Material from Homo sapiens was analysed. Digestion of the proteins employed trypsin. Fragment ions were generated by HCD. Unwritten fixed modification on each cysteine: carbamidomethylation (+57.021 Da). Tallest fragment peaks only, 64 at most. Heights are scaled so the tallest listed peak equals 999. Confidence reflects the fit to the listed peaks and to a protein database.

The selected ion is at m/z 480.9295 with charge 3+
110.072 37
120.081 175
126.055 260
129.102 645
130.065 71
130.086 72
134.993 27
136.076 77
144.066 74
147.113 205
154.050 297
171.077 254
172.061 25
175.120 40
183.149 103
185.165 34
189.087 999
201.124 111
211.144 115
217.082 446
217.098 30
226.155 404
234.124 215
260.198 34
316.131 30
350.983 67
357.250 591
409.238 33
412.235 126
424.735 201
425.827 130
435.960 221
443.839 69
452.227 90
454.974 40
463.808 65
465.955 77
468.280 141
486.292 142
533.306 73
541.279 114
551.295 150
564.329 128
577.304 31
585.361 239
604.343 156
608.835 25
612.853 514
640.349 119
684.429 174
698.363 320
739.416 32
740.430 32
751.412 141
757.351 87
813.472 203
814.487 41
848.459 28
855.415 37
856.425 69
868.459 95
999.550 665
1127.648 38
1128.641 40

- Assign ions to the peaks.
  147.113 y(1) +K | 260.198 y(2) +L | 357.250 y(3) +P | 486.292 y(4) +E | 585.361 y(5) +V | 684.429 y(6) +V | 813.472 y(7) +E | 999.550 y(8) +W | 1127.648 y(9) +K | 564.329 y(9)++ | 612.853 y(10)++ +P | 217.082 b(2) +SE | 757.351 b(6) | 856.425 b(7) +V | 129.102 y(1)-H2O | 130.086 y(1)-NH3 | 468.280 y(4)-H2O | 604.343 y(10)-NH3++ | 189.087 a(2) | 183.149 int. PL-CO | 211.144 int. PL | 226.155 int. PK | 316.131 int. WE | 412.235 int. PKW | 541.279 int. EPKW | 640.349 int. PKWEV | 739.416 int. PKWEVV

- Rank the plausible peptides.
  SEPKWEVVEPLK
P(correct): 99%
Other possibilities: none found

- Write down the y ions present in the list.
  y1, y2, y3, y4, y5, y6, y7, y8, y9 and y10.